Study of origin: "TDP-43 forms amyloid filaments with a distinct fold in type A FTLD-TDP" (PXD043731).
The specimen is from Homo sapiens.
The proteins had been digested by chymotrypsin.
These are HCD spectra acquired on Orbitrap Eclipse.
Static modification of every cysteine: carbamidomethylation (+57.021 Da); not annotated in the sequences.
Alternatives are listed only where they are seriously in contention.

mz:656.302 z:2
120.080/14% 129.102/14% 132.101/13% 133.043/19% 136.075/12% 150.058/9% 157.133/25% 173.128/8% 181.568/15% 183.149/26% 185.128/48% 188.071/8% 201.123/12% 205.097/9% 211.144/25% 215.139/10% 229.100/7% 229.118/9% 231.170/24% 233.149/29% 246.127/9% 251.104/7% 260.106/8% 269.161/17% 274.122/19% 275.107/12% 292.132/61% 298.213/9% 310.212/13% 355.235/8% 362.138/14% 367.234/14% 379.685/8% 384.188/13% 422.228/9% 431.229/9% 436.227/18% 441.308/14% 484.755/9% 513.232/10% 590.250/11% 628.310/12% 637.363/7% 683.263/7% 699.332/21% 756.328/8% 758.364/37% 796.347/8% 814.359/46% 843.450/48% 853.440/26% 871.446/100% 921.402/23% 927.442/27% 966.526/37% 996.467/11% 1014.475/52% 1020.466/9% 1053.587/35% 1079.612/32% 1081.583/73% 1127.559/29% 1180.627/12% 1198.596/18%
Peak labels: {"y1 +L": 132.101, "y2 +C": 292.132, "b2 +VE": 229.118, "b5 +VM(ox)D": 590.250, "b8 +PSF": 921.402, "b9 +V": 1020.466, "y2-18": 274.122, "b7-18": 756.328, "a2": 201.123, "imm(F)": 120.080, "imm(C(cam))": 133.043}
Putative IDs: {"VEVM(ox)DPSFVCL": "probable"}
Calculated mass: 1310.5887 Da; Backbone bonds with an ion: 5 of 10; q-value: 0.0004; From protein: Prosaposin (PSAP, P07602); Protein positions: 467-477; Taxon: Homo sapiens
Probable co-eluting peptide: IALSIDSVEDHL, charge 2, m/z 656.34; its peaks: b2 185.128, y2 269.161, b3 298.213, y3 384.188, y4 513.232, y6 699.332, y7 814.359, y8 927.442, y9 1014.475, y10 1127.559, y11 1198.596